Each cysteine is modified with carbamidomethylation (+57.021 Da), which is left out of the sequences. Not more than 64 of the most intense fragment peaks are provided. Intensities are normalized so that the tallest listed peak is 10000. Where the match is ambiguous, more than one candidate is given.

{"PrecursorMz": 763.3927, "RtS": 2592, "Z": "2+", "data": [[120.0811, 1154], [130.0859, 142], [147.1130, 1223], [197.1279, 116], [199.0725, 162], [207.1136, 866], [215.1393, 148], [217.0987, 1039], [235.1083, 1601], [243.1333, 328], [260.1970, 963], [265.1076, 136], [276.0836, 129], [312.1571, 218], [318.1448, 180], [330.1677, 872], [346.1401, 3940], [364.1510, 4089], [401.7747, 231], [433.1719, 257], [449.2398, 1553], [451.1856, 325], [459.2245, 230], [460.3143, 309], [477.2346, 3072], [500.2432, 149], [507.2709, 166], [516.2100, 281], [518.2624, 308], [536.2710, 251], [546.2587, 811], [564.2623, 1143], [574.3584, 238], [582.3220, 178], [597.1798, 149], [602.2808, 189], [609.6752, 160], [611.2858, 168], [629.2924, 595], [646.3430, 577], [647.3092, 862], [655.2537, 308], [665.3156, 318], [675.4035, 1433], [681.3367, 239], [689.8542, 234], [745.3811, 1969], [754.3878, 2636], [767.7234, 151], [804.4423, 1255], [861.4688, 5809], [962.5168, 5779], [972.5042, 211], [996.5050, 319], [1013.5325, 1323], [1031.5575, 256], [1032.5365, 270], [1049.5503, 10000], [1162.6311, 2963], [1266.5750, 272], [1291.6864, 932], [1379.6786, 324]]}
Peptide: FSELSTGETNSLIK
Assignment confidence: very high, 99%
Modified residues: none | Calculated monoisotopic mass: 1524.7672 Da | Precursor mass error: +2.4 ppm | Explained intensity: 87% | Bonds covered: 12 of 13 | Measured neutral mass: 1524.771 Da | Residues whose order the peaks leave open: S11-L12
Peak annotations: y1 147.1130 | y2 260.1970 | y4 460.3143 | y5 574.3584 | y6 675.4035 | y7 804.4423 | y8 861.4688 | y9 962.5168 | y10 1049.5503 | y11 1162.6311 | y12 1291.6864 | y12++ 646.3430 | y13++ 689.8542 | b2 235.1083 | b3 364.1510 | b4 477.2346 | b5 564.2623 | b6 665.3156 | b12 1266.5750 | b13 1379.6786 | y1-NH3 130.0859 | b2-H2O 217.0987 | b3-H2O 346.1401 | b4-H2O 459.2245 | b5-H2O 546.2587 | b6-H2O 647.3092 | a2 207.1136 | a4 449.2398 | a5 536.2710 | prec-H2O++ 754.3878 | EL-CO internal 215.1393 | EL internal 243.1333 | SEL-H2O internal 312.1571 | SEL internal 330.1677 | imm. F 120.0811

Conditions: The sample was obtained from Homo sapiens. Fragmentation was carried out by HCD.